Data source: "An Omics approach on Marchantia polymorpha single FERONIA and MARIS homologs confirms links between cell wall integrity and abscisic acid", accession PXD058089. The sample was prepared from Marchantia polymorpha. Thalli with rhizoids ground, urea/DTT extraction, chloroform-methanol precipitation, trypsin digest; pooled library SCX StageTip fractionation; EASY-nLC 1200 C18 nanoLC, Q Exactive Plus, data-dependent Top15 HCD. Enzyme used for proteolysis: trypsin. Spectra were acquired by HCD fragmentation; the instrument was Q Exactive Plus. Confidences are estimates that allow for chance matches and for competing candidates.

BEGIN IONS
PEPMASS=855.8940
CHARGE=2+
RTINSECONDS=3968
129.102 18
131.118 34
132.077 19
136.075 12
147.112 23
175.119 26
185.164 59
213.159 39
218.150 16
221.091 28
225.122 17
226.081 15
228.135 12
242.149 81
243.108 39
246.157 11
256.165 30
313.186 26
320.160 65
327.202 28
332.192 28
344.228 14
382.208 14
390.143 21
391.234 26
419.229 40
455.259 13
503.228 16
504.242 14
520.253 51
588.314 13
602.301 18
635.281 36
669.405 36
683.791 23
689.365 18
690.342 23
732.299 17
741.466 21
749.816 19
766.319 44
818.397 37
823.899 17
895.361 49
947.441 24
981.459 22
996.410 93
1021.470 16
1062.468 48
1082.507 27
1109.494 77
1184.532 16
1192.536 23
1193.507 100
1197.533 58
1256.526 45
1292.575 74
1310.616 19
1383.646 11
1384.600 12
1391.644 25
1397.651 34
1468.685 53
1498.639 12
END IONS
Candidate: VLNQM[Oxidation]LTEMDGMNAK
Reliability: 50%
Also possible: VLNQM[Oxidation]ITEMDGMNAK, 50%
The sequence fits with Ile and with Leu.
Measured neutral mass: 1709.773 Da
Peak assignments, assuming the first:
129.10	y1-H2O
147.11	y1
185.16	a2
213.16	b2
218.15	y2
327.20	b3
332.19	y3
390.14	internal NQM[Oxidation]
455.26	b4
503.23	y5-NH3
520.25	y5
635.28	y6
683.79	y12-H2O++
749.82	y13++
766.32	y7
823.90	precursor-CH4SO++
895.36	y8
996.41	y9
1109.49	y10
1192.54	y11-CH4SO
1256.53	y11
1498.64	y13
Probably mixed in: LQASLDTYQSVEEAR (2+), giving y1 175.12, b2 242.15, y2 246.16, b3 313.19, y4 504.24, y6 690.34, y7 818.40, y8 981.46, y9 1082.51, y10 1197.53, y11 1310.62, y12 1397.65, y13 1468.69